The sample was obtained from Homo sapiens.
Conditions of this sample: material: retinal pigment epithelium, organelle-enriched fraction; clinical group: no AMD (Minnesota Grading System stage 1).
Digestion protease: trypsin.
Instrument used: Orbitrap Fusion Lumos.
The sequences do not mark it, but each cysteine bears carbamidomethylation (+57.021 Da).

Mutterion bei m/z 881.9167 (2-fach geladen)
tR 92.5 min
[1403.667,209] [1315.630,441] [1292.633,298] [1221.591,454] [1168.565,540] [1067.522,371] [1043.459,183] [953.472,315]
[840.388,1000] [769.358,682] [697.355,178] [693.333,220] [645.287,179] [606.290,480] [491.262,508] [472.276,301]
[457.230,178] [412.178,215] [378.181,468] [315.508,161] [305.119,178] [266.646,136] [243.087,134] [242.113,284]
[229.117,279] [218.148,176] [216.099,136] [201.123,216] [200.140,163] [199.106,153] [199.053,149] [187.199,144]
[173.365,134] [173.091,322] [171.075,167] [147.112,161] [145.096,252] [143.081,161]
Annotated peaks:
147.112,y_1
218.148,y_2
378.181,y_3
491.262,y_4
606.290,y_5
769.358,y_6
840.388,y_7
953.472,y_8
1067.522,y_9
1168.565,y_10
1315.630,y_11
173.091,b_2
200.140,y_2-18
201.123,y_2-17
242.113,b_3-18
145.096,a_2
216.099,int(TN)
229.117,int(DL)
First choice: TASTSFTNIAYDLCAK (confidence 99%)
Molecular formula: C76H119N19O27S | Theoretical neutral mass: 1761.8244 Da | Intensity explained: 63% | Protein match: Heparan sulfate 2-O-sulfotransferase 1 (HS2ST1, Q7LGA3) | Residues: 84-99 | Observed mass: 1761.819 Da | Residues whose order the peaks leave open: T1-A2, S3-S5